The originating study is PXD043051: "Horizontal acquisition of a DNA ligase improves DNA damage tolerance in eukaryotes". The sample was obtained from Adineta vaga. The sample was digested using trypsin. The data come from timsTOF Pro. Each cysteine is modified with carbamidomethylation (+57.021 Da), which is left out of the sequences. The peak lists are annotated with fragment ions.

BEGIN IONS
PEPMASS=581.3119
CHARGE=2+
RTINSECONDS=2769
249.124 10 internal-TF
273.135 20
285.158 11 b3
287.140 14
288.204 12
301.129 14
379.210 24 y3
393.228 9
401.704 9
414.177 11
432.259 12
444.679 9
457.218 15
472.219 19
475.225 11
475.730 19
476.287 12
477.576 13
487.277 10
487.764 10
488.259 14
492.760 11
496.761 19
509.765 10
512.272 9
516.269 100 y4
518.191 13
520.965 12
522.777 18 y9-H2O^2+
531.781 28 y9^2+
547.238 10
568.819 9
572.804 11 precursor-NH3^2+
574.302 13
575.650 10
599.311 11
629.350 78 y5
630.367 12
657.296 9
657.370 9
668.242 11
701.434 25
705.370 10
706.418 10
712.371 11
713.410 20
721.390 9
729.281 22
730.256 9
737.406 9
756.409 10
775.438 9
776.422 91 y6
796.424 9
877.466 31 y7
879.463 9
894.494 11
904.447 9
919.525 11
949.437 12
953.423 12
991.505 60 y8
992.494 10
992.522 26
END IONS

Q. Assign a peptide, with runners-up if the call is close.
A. VANTFIHGFR - confident

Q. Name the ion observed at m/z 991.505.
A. mz=991.505; ion=y8; description=the last 8 residues (NTFIHGFR), charge 1+

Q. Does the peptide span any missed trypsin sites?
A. No.

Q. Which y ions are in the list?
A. y3, y4, y5, y6, y7, y8 and y9.